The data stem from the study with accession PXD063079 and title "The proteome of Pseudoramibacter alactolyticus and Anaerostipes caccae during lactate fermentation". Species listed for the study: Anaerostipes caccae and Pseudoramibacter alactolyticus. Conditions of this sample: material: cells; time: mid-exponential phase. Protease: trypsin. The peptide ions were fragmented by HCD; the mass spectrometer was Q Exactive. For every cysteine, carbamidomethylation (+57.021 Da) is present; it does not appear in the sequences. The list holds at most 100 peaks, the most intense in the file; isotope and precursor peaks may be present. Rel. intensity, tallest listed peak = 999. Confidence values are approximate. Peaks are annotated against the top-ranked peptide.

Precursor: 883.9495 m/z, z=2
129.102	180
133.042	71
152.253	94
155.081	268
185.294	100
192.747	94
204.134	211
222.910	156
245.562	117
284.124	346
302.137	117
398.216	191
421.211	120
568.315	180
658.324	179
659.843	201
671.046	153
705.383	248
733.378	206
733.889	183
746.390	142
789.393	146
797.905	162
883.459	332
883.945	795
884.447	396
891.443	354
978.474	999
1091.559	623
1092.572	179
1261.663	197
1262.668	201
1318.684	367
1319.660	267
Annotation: 129.102: y1-H2O; 155.081: b2-H2O; 204.134: y2; 284.124: b3-H2O; 302.137: b3; 398.216: y4; 568.315: y6; 658.324: b7-H2O; 659.843: y14 2+; 705.383: y7; 733.378: y15 2+; 789.393: y16-NH3 2+; 797.905: y16 2+; 883.945: precursor 2+; 884.447: precursor 2+ isotope; 891.443: y9; 978.474: y10; 1091.559: y11; 1092.572: y11 isotope; 1261.663: y13; 1262.668: y13 isotope; 1318.684: y14
Leading candidate: ATEFGGLISGEHGIGHGK (prob. 99%)
Calculated monoisotopic mass: 1765.8747 Da | Matched intensity: 79% | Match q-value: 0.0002 | Protein match: Glycolate oxidase, subunit GlcD (ANACAC_01345, B0MCQ3) | Residues: 420-437 | Species: Anaerostipes caccae